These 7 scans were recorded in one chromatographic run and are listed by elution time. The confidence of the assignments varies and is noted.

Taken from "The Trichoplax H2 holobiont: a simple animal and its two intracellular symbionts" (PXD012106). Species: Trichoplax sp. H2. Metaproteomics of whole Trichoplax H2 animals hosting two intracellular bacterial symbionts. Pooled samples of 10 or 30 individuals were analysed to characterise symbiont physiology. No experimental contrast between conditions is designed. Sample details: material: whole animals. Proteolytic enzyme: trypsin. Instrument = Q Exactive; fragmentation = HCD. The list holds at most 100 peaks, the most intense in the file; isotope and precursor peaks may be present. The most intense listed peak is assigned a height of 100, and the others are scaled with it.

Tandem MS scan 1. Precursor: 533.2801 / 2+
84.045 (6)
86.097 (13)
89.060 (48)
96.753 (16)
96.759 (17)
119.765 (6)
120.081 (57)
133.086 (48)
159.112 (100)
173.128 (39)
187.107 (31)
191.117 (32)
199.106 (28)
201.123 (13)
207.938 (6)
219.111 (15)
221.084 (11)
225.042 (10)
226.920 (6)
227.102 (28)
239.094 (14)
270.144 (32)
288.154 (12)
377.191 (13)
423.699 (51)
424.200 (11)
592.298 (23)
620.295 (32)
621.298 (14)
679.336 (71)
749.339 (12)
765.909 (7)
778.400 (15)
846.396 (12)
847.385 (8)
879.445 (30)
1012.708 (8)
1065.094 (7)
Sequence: SVTVSSSGVSR
Probability correct: 0.90
Calculated monoisotopic mass: 1064.5462 Da
Bonds covered: 4 of 10
Protein: Peptidase M14 domain-containing protein (TRIADDRAFT_35864, B3RVR7)
Residues: 345-355
Neutral mass: 1064.546 Da
Explained peaks: 159.112 a2, 679.336 y7, 270.144 b3-18, 187.107 b2, 879.445 y9, 592.298 y6, 778.400 y8, 288.154 b3

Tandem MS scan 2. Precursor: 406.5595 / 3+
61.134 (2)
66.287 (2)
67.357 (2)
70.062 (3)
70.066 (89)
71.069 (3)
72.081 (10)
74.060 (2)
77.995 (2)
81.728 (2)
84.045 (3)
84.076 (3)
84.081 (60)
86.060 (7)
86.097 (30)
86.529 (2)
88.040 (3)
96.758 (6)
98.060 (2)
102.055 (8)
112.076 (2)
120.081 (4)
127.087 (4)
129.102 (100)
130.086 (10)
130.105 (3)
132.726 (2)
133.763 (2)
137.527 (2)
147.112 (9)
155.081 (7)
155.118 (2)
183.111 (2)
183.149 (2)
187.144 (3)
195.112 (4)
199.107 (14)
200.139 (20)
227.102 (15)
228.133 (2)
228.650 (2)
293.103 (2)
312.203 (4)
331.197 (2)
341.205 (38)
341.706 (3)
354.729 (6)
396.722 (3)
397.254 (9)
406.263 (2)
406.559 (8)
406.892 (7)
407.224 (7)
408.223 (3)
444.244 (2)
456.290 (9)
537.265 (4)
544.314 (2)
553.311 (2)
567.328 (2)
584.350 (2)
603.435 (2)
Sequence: [-17.0265]-QAKPEPPRPSK
Probability correct: 0.85
Runners-up: none of these (prob. 0.15)
Calculated monoisotopic mass: 1216.6564 Da
Bonds covered: 4 of 10
Protein: Plectin/eS10 N-terminal domain-containing protein (TRIADDRAFT_36386, B3S5Q3)
Residues: 95-105
Neutral mass: 1216.657 Da
Explained peaks: 129.102 y1-18, 70.066 imm. P, 84.081 imm. K-17, 341.205 y6^2, 130.086 y1-17, 147.112 y1, 406.559 precursor^3, 102.055 imm. E, 155.081 a2, 406.892 precursor^3 M+1, 407.224 precursor^3 M+2, 537.265 b5, 84.045 a1, 130.105 y1-18 M+1, 396.722 y7-18^2, 341.706 y6^2 M+1, 71.069 imm. P M+1, 584.350 y5, 331.197 y3, 74.060 y1^2, 444.244 b8^2, 567.328 y5-17

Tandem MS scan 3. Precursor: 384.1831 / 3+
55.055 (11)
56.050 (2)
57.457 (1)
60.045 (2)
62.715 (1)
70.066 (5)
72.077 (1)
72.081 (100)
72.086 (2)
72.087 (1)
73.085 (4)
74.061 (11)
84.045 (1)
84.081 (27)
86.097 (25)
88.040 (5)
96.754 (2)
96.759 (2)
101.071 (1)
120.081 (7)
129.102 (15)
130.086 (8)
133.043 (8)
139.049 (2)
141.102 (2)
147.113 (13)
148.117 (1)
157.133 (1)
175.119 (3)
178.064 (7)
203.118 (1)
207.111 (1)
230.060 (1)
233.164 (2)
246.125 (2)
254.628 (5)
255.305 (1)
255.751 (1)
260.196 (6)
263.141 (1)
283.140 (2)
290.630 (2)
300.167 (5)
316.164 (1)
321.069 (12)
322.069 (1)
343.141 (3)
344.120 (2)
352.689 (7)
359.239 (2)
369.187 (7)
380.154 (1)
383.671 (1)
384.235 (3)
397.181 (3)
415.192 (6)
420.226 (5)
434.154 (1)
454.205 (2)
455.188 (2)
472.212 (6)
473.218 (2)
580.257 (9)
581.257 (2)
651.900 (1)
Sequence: KGNDGVC[+57.0215]C[+57.0215]IK
Probability correct: 0.99
Calculated monoisotopic mass: 1149.5271 Da
Bonds covered: 7 of 9
Protein: Profilin (TRIADDRAFT_35180, B3RIX1)
Residues: 84-93
Neutral mass: 1149.527 Da
Explained peaks: 72.081 imm. V, 84.081 imm. K-17, 86.097 imm. L/I, 129.102 y1-18, 147.113 y1, 321.069 int C[+57.0215]C[+57.0215], 74.061 y1^2, 580.257 y4, 133.043 imm. C(cam), 130.086 y1-17, 472.212 b5, 260.196 y2, 415.192 b4, 300.167 b3, 88.040 imm. D, 420.226 y3, 73.085 imm. V M+1, 397.181 b4-18, 581.257 y4 M+1, 454.205 b5-18, 290.630 y4^2, 455.188 b5-17, 344.120 int GNDG, 283.140 b3-17, 473.218 b5 M+1, 148.117 y1 M+1, 434.154 int C[+57.0215]C[+57.0215]I, 322.069 int C[+57.0215]C[+57.0215] M+1

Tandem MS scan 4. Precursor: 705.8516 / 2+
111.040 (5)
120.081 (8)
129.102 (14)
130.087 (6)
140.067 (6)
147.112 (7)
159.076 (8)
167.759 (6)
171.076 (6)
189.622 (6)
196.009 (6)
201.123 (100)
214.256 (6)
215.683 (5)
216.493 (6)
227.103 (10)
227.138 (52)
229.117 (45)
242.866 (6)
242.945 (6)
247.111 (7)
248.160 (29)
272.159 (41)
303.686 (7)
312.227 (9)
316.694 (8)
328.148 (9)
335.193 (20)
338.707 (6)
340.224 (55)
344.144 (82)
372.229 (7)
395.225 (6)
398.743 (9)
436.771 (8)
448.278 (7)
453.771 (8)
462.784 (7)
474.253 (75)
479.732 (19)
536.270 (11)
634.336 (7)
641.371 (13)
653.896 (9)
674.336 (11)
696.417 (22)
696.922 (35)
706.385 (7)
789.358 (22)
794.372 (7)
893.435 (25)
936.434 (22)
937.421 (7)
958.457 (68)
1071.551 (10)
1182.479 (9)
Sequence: TGLVM[+15.9949]VC[+57.0215]GEITSK
Probability correct: 0.90
Calculated monoisotopic mass: 1409.6894 Da
Bonds covered: 8 of 12
Protein: S-adenosylmethionine synthase (TRIADDRAFT_64181, B3S5D6)
Residues: 56-68
Neutral mass: 1409.689 Da
Explained peaks: 272.159 b3, 893.435 y8, 335.193 y3, 129.102 y1-18, 159.076 b2, 147.112 y1, 794.372 y7, 634.336 y6, 448.278 y4, 130.087 y1-17

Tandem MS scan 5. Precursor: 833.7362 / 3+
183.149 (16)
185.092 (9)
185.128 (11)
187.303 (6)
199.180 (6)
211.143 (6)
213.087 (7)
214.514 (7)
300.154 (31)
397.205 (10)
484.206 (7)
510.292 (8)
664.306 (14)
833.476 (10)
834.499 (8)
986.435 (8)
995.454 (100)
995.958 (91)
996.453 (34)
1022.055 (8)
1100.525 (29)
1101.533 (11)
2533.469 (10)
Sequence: IADPLPEDTTEESGPLC[+57.0215]EEIRK
Probability correct: 0.60
Runners-up: none of these (prob. 0.40)
Neutral mass: 2498.187 Da
Explained peaks: 995.454 y17^2, 995.958 y17^2 M+1, 996.453 y17^2 M+2, 300.154 b3, 1100.525 y19^2, 183.149 int PL-28, 185.128 b2, 397.205 b4, 185.092 int DP-28, 986.435 y17-18^2, 510.292 b5, 213.087 int DP, 211.143 int PL

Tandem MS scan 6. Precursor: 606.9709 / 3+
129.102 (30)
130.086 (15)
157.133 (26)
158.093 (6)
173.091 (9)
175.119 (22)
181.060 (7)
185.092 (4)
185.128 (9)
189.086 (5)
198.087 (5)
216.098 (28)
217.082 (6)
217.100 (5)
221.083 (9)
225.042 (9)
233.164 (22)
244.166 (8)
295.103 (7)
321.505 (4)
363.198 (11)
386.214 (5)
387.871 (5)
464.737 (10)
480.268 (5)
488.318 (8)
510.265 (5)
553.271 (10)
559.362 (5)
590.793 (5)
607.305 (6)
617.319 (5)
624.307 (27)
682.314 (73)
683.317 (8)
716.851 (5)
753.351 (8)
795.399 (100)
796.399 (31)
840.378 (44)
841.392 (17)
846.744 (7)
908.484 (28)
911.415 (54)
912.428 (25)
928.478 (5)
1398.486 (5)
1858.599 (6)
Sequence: [-17.0265]-QRGDLELIASENFTSR
Probability correct: 0.99
Calculated monoisotopic mass: 1817.8908 Da
Bonds covered: 10 of 15
Protein: glycine hydroxymethyltransferase (TRIADDRAFT_53932, B3RMF1)
Residues: 57-72
Neutral mass: 1817.891 Da
Explained peaks: 795.399 b7, 682.314 b6, 911.415 y8, 840.378 y7, 796.399 b7 M+1, 908.484 b8, 624.307 y5, 157.133 int IA-28, 175.119 y1, 363.198 y3, 553.271 b5, 185.128 int IA, 683.317 b6 M+1, 753.351 y6, 217.082 int SE, 158.093 y1-17, 510.265 y4, 189.086 int TS

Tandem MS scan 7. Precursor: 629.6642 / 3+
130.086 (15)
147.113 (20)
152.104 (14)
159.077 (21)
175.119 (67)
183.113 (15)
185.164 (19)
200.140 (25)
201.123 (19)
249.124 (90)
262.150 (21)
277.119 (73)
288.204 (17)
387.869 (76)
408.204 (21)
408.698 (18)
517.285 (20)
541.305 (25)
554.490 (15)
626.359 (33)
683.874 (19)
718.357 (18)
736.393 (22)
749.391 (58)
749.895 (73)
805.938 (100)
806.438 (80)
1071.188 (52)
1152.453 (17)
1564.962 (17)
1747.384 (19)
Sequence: FEIMDGAPVRGESIPIR
Probability correct: 0.90
Calculated monoisotopic mass: 1885.9720 Da
Bonds covered: 6 of 16
Protein: Vacuolar protein sorting-associated protein 26 (TRIADDRAFT_63173, B3RKP8)
Residues: 224-240
Neutral mass: 1885.971 Da
Explained peaks: 805.938 y15^2, 249.124 a2, 806.438 y15^2 M+1, 749.895 y14^2 M+1, 277.119 b2, 175.119 y1, 749.391 y14^2, 626.359 y12^2, 201.123 int SI, 683.874 y13^2, 288.204 y2, 183.113 int SI-18